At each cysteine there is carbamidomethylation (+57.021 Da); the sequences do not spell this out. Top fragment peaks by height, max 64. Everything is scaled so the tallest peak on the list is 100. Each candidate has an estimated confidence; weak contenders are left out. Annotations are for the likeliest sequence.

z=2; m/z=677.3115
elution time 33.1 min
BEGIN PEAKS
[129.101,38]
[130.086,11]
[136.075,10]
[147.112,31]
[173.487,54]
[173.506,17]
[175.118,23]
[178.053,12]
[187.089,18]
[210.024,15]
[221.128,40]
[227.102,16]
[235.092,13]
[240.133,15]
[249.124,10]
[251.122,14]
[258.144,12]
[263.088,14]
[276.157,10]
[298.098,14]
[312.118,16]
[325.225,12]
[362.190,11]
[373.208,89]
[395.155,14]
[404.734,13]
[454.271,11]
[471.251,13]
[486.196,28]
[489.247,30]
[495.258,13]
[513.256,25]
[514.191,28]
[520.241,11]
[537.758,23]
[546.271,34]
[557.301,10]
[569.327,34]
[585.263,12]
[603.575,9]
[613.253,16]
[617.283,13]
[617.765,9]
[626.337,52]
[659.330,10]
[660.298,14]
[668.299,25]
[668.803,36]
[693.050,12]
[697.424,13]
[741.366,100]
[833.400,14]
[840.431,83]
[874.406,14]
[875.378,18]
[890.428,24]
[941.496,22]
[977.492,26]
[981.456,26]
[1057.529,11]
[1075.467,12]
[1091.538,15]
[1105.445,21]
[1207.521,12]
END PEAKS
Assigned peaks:
175.118	y(1)
235.092	a(2)
263.088	b(2)
486.196	a(4)
489.247	y(8)++
513.256	y(4)
514.191	b(4)
537.758	y(9)-NH3++
546.271	y(9)++
585.263	a(5)
613.253	b(5)
626.337	y(5)
668.299	parent-H2O++
668.803	parent-NH3++
741.366	y(6)
840.431	y(7)
977.492	y(8)
1091.538	y(9)
Best candidate: MMNHVDLSHNR, probability 99%
Mods: none
Elemental formula: C54H88N20O17S2
Monoisotopic mass: 1352.6078 Da
Bond coverage: 7 of 10
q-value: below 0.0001
Organism: Mus musculus

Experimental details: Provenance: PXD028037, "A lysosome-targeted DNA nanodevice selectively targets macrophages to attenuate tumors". Taxon: Mus musculus. Proteins were digested with trypsin. Acquisition details: instrument Orbitrap Fusion Lumos, fragmentation HCD.